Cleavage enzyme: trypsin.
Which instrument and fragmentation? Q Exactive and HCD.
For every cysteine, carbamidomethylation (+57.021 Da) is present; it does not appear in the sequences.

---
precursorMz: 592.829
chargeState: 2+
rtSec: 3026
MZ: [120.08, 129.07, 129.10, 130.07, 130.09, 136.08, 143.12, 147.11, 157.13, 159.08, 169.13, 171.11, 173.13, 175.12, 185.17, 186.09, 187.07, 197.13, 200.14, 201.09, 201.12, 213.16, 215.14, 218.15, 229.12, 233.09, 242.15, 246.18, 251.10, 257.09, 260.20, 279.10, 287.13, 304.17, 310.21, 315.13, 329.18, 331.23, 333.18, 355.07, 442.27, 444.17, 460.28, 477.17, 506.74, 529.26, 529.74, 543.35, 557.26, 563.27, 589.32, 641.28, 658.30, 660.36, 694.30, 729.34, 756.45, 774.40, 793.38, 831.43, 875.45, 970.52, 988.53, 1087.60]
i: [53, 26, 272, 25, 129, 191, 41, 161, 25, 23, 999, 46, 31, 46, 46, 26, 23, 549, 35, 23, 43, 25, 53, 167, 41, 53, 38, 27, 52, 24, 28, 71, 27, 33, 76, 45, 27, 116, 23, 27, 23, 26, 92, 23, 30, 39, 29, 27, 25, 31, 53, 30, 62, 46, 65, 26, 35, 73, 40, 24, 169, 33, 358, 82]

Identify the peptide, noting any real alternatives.
1) PVLTNAEELAK | 0.99

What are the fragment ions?
129.10	y1-H2O
130.09	y1-NH3
147.11	y1
169.13	a2
185.17	int. VL-CO
186.09	int. NA
197.13	b2
200.14	y2-H2O
201.09	int. AE
201.12	y2-NH3
213.16	int. VL
215.14	int. LT
218.15	y2
287.13	int. TNA
310.21	b3
315.13	int. NAE
329.18	int. LTN
331.23	y3
442.27	y4-H2O
444.17	int. NAEE
460.28	y4
589.32	y5
660.36	y6
774.40	y7
875.45	y8
970.52	y9-H2O
988.53	y9
1087.60	y10

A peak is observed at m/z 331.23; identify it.
The signal at m/z 331.23 corresponds to y3, namely the last 3 residues (LAK), charge 1+.

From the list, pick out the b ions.
b2 and b3.